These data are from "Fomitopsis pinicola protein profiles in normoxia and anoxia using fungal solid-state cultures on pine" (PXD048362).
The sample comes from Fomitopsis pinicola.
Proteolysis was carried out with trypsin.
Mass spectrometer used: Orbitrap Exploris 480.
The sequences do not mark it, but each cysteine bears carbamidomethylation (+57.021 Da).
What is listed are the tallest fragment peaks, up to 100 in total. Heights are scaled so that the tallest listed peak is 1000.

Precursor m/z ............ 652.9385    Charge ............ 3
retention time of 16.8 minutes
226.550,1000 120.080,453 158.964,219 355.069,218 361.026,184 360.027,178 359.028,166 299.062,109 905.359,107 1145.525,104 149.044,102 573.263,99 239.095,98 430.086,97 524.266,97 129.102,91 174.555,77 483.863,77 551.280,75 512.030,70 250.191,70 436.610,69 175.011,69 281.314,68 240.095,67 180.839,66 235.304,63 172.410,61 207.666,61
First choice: FGDEEM(ox)SPEEEKEEQK [60%]; or anything else [40%]
Precursor neutral mass: 1955.794 Da
Peak annotations: 1145.53 -> y9 | 573.26 -> y9(2+) | 905.36 -> y15(2+) | 129.10 -> y1-H2O | 120.08 -> imm(F)